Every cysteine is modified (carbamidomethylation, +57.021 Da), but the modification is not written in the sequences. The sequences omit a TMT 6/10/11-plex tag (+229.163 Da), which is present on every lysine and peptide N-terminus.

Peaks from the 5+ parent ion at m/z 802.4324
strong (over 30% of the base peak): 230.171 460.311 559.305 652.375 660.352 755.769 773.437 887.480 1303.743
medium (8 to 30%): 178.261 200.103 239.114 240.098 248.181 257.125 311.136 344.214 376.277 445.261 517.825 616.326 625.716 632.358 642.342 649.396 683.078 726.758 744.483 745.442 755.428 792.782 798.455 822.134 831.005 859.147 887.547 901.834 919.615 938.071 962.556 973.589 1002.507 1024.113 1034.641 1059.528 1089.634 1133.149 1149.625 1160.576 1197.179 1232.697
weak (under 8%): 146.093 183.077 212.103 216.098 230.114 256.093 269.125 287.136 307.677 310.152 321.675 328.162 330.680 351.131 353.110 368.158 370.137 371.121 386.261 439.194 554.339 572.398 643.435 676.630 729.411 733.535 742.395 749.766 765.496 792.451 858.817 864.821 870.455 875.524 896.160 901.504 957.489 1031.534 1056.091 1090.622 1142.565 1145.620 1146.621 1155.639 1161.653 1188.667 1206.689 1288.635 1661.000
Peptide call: NTNTINN(+0.98)GTQQQAQSMTATIKPGDDWKK 99%
PTMs: deamidation on N7 | Chemical formula: C160[13C]16H287N43[15N]4O56S | Calculated mass: 4007.1194 Da | Precursor error: +1.6 ppm | Matched intensity: 77% | Cleavages seen: 26 of 27 | Protein: Probable ATP-dependent RNA helicase DDX6 (Ddx6, G3I5T3) | Residues: 47-74 | Organism: Cricetulus griseus | Residues whose order the peaks leave open: G23-D24
Peak assignments: int(QA) (200.103), int(TQ-H2O) (212.103), int(TN) (216.098), int(TQ) (230.114), cleaved tag (230.171), int(QQ) (257.125), int(GTQ-H2O) (269.125), int(GTQ) (287.136), int(QQA) (328.162), b1 (344.214), y1 (376.277), b2 (445.261), y3^2+ (460.311), y4^2+ (517.825), y8^3+ (554.339), b3 (559.305), int(TIK) (572.398), y10^3+ (625.716), a4 (632.358), b4-H2O (642.342), int(ATIK) (643.435), y11^3+ (649.396), y7^2+ (652.375), b4 (660.352), y12^3+ (683.078), y13^3+ (726.758), y2 (733.535), a5 (745.442), b5-H2O (755.428), y14^3+ (755.769), b5 (773.437), y15^3+ (798.455), y16^3+ (822.134), y8^2+ (831.005), y17^3+ (864.821), b6-NH3 (870.455), b6 (887.480), y9^2+ (887.547), y3 (919.615), y10^2+ (938.071), y11^2+ (973.589), b7 (1002.507), y12^2+ (1024.113), a8 (1031.534), y4 (1034.641), b8 (1059.528), y13^2+ (1089.634), y14^2+ (1133.149), b9-H2O (1142.565), b9 (1160.576), y15^2+ (1197.179), y6 (1206.689), y16^2+ (1232.697), b10 (1288.635), y7 (1303.743), y8 (1661.000)

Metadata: The specimen is from Cricetulus griseus. The sample: tmt channels: CHO-K1-IgG cells, CHL-YN-IgG cells, lung tissue (triplicates); fraction: 12. The proteins were cleaved with trypsin. Spectra from Orbitrap Fusion Lumos, fragmentation method HCD.